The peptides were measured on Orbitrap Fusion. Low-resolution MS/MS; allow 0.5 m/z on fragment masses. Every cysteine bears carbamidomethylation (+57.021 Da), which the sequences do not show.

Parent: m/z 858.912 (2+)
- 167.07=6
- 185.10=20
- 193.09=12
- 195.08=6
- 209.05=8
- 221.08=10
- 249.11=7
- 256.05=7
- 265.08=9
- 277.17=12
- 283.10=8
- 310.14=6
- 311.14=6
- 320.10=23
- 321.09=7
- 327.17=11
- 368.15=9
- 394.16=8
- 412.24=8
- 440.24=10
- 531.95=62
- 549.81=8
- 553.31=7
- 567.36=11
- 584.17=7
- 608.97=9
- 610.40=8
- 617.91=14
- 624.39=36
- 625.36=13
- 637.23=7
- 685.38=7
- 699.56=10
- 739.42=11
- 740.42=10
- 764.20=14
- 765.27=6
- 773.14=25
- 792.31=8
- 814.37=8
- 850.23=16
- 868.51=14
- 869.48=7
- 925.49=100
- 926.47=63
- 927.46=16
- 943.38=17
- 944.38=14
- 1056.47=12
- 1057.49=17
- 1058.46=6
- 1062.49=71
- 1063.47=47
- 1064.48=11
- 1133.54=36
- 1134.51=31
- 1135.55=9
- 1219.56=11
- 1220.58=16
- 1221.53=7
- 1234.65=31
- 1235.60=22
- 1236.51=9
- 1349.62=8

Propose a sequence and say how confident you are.
  GDFYTAHGEDALLAAR(+10)	0.99

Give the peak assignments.
167.07 → y1-H2O+
185.10 → y1+
256.05 → y2+
310.14 → y3-NH3+
320.10 → b3+
327.17 → y3+
440.24 → y4+
531.95 → y10++
553.31 → y5+
567.36 → y11++
584.17 → b5+
608.97 → y12-H2O++
617.91 → y12++
624.39 → y6+
625.36 → y6+ isotope
637.23 → b6-H2O+
699.56 → y13++
739.42 → y7+
773.14 → y14++
792.31 → b7+
850.23 → p-H2O++
868.51 → y8+
869.48 → y8+ isotope
925.49 → y9+
926.47 → y9+ isotope
1062.49 → y10+
1063.47 → y10+ isotope
1133.54 → y11+
1134.51 → y11+ isotope
1234.65 → y12+
1235.60 → y12+ isotope